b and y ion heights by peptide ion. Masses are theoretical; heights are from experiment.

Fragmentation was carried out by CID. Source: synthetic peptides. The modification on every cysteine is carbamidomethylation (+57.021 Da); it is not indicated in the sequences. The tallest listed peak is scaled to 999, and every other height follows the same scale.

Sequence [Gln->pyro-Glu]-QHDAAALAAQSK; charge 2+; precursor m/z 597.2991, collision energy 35
{688.399, 999} [y7]
{506.199, 799} [b5]
{504.278, 709} [y5]
{577.237, 709} [b6]
{435.162, 679} [b4]
{617.362, 589} [y6]
{759.436, 569} [y8]
{433.241, 350} [y4]
{364.125, 340} [b3]
{690.321, 340} [b7]
{945.500, 290} [y10]
{761.358, 280} [b8]
{830.473, 210} [y9]
{249.098, 200} [b2]
{832.395, 100} [b9]
{234.145, 70} [y2]
{362.203, 70} [y3]
{960.453, 70} [b10]
{345.664, 50} [b7++]
{344.703, 40} [y7++]
{1047.485, 30} [b11]
{524.246, 10} [b11++]
{541.783, 10} [y11++]

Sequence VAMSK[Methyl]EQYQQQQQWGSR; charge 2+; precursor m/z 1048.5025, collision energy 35
{1308.608, 999} [y10]
{1565.709, 949} [y12]
{1436.667, 919} [y11]
{1145.545, 899} [y9]
{963.450, 869} [y15++]
{897.930, 849} [y14++]
{889.427, 789} [y7]
{1017.486, 689} [y8]
{660.339, 589} [b6]
{854.414, 559} [y13++]
{788.397, 480} [b7]
{998.968, 470} [y16++]
{761.369, 420} [y6]
{951.460, 410} [b8]
{505.252, 350} [y4]
{1463.695, 350} [b12]
{1079.519, 340} [b9]
{633.310, 300} [y5]
{1335.636, 300} [b11]
{1591.753, 300} [b13]
{1207.578, 280} [b10]
{1777.833, 190} [b14]
{1794.852, 110} [y14]
{319.172, 90} [y3]
{1707.820, 80} [y13]
{1921.886, 80} [b16]
{531.296, 60} [b5]
{1834.854, 40} [b15]
{389.185, 30} [b4]
{668.322, 30} [b11++]
{961.447, 20} [b16++]
{1925.892, 20} [y15]
{302.153, 10} [b3]
{573.276, 10} [y9++]
{796.380, 10} [b13++]

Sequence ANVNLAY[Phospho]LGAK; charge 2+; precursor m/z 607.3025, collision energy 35
{702.322, 999} [y6]
{929.449, 679} [y8]
{815.406, 440} [y7]
{631.285, 400} [y5]
{512.283, 370} [b5]
{514.762, 260} [y9++]
{1028.518, 200} [y9]
{388.255, 140} [y4]
{285.156, 120} [b3]
{583.320, 120} [b6]
{186.087, 100} [b2]
{399.199, 90} [b4]
{826.349, 70} [b7]
{275.171, 60} [y3]
{939.434, 60} [b8]
{571.784, 40} [y10++]
{1067.492, 40} [b10]
{996.455, 30} [b9]
{218.150, 20} [y2]

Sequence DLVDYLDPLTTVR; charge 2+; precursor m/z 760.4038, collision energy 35
{801.446, 999} [y7]
{686.420, 729} [y6]
{719.361, 629} [b6]
{914.531, 559} [y8]
{1192.621, 390} [y10]
{834.388, 370} [b7]
{606.277, 320} [b5]
{1077.594, 220} [y9]
{646.348, 140} [y11++]
{476.283, 120} [y4]
{1044.525, 110} [b9]
{375.235, 100} [y3]
{1145.573, 100} [b10]
{443.214, 90} [b4]
{328.187, 80} [b3]
{229.118, 50} [b2]
{1345.689, 50} [b12]
{589.367, 30} [y5]
{702.890, 30} [y12++]
{1291.689, 30} [y11]
{274.187, 20} [y2]
{539.301, 20} [y9++]
{1246.620, 20} [b11]